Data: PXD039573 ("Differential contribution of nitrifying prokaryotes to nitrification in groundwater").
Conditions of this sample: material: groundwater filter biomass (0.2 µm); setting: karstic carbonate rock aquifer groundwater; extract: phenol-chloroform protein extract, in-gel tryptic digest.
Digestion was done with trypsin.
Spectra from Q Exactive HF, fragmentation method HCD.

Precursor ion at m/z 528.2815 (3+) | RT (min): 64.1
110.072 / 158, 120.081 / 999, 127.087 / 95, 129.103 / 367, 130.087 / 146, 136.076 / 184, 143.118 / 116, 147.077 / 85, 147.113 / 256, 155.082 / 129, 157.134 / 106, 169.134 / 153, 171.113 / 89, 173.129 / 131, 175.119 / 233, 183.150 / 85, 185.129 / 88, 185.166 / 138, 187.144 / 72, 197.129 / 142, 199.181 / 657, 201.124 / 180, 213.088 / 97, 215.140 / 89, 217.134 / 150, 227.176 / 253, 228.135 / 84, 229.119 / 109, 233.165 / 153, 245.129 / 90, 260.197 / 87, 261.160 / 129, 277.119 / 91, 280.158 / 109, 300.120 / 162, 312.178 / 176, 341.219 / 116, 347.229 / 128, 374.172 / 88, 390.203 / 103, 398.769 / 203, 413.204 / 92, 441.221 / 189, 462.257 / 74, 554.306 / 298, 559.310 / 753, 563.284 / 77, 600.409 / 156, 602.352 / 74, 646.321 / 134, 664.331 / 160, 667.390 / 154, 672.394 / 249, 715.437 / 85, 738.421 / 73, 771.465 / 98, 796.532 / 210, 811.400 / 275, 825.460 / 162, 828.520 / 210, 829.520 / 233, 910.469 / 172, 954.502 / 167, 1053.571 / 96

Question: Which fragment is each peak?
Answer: 175.119 is y1 +R; 312.178 is y2 +H; 441.221 is y3 +E; 554.306 is y4 +L; 667.390 is y5 +L; 738.421 is y6 +A; 825.460 is y7 +S; 954.502 is y8 +E; 1053.571 is y9 +V; 129.103 is a2; 374.172 is int(PFE); 110.072 is Imm-H; 120.081 is Imm-F

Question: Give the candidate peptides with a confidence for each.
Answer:
- VGPFEVESALLEHR: 0.99

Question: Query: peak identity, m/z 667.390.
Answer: The ion at m/z 667.390 is y5, corresponding to the last 5 residues (LLEHR), charge 1+.

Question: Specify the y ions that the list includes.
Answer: y1, y2, y3, y4, y5, y6, y7, y8 and y9.

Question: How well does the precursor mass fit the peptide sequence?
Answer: The theoretical value, m/z 528.2790, yields a relative error of +4.8 ppm.